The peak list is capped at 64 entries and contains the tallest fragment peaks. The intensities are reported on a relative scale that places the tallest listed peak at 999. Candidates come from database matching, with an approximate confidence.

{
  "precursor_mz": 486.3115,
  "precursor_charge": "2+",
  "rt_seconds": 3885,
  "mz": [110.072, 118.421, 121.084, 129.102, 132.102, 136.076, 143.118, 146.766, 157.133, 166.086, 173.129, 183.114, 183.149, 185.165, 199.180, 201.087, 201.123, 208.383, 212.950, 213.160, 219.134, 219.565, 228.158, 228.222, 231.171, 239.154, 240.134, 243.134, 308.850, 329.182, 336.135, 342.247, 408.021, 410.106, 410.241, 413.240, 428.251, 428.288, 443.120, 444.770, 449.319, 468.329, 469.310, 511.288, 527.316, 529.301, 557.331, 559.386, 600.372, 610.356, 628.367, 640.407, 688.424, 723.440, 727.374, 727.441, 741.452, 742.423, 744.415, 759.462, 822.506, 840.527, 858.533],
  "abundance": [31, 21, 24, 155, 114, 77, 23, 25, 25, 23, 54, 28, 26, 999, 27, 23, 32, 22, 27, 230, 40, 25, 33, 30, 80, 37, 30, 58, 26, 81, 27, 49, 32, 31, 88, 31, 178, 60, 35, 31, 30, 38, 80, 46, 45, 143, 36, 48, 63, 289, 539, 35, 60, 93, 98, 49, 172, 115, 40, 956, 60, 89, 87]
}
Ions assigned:
  132.102 y1
  173.129 internal VT-CO
  183.114 internal VT-H2O
  185.165 a2
  201.087 internal AE
  201.123 internal VT
  213.160 b2
  231.171 y2
  329.182 internal AEK
  413.240 b4
  428.251 internal VAEK
  428.288 internal KVTV
  559.386 y5
  640.407 b6
  688.424 y6
  723.440 b7-H2O
  741.452 b7
  759.462 y7
  822.506 b8-H2O
  840.527 b8
  858.533 y8
Best match: LVAEKVTVI
Certainty: 0.99
Mods: none; Chemical formula: C45H82N10O13; Precursor mass error: +2.2 ppm; Explained intensity: 57%; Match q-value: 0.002; Measured neutral mass: 970.608 Da; Stretches of unproven order: K5-V6

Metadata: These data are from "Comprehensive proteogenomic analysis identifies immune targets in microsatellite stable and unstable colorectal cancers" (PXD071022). The sample analysed here came from Homo sapiens. Experimental condition: material: primary tumor tissue (colon); clinical group: colorectal adenocarcinoma; extract: HLA class I peptides (W6/32 immunoprecipitation). Keep in mind that nobody digested this sample with a protease before measuring it. Measured on Orbitrap Ascend.